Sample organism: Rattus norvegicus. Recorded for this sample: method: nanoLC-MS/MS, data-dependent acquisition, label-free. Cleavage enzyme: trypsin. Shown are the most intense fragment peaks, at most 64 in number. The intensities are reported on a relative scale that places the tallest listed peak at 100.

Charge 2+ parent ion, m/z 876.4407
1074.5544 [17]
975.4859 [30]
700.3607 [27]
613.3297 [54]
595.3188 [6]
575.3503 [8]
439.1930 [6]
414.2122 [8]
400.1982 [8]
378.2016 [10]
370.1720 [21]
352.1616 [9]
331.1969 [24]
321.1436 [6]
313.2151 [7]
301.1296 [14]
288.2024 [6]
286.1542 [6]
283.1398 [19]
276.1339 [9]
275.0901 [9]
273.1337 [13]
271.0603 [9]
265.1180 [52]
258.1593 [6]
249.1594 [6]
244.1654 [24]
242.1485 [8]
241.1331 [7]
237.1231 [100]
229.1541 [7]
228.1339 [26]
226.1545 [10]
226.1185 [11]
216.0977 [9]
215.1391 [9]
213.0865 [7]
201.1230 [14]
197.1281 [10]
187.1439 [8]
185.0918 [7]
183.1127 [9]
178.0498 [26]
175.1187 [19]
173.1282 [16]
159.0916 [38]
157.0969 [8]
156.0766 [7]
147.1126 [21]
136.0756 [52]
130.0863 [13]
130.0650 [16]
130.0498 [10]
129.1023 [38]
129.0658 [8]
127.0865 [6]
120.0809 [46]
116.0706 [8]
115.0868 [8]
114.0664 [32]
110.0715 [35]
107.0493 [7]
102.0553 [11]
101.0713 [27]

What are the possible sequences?
1) TYLNWVFQSPGQSPK - almost certain, 99%

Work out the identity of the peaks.
imm. Q at 101.0713; imm. F at 120.0809; y1-H2O at 129.1023; y1-NH3 at 130.0863; imm. Y at 136.0756; y1 at 147.1126; int(SP-CO) at 157.0969; imm. W at 159.0916; int(SP) at 185.0918; int(QS) at 216.0977; y2-H2O at 226.1545; int(LN) at 228.1339; a2 at 237.1231; y2 at 244.1654; int(WV-CO) at 258.1593; b2 at 265.1180; int(NW-CO) at 273.1337; int(FQ) at 276.1339; int(PGQ) at 283.1398; int(WV) at 286.1542; int(NW) at 301.1296; y3 at 331.1969; int(QSPG) at 370.1720; b3 at 378.2016; int(NWV) at 400.1982; int(LNW) at 414.2122; y6-H2O at 595.3188; y6 at 613.3297; y7 at 700.3607; y9 at 975.4859; y10 at 1074.5544

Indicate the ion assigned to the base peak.
m/z 237.1231 is assigned as a2, that is, the first 2 residues (TY), charge 1+, minus CO.